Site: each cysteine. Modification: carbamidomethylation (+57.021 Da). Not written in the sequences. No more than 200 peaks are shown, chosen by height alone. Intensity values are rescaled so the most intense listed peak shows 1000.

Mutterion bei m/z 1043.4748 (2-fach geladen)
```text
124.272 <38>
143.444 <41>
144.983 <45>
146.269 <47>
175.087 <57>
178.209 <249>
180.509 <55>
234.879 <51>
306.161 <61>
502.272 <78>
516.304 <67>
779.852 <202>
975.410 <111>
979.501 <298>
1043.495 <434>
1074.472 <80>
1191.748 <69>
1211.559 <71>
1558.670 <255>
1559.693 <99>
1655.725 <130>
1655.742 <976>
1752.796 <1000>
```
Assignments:
y4 502.27
y8 975.41
y9 1074.47
y10 1211.56
y13 1558.67
y13++ 779.85
y14 1655.74
y15 1752.80
a2 306.16
Interpretation: FWPPPSYHVENDDNVNR (good)
Calculated mass: 2084.9341 Da; Precursor error: +0.5 ppm; Matched intensity: 63%; Protein match: Interferon-inducible double-stranded RNA-dependent protein kinase activator A homolog isoform X1 (LOC113498572, A0A7E5W1E9); Protein's organism: Trichoplusia ni; Precursor neutral mass: 2084.935 Da; Residues the ladder does not order: F1-W2, P5-Y7, E10-D13, N14-R17

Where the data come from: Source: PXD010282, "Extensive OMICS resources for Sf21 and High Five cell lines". The study covers Spodoptera frugiperda and Trichoplusia ni. Recorded for this sample: strain: High Five; material: cells; extract: tryptic peptides, high pH reversed-phase prefractionated; method: MaxQuant Andromeda peak list, HCD FTMS. Proteins were cut into peptides with trypsin. Note that fragments of known charge are reported as if singly charged.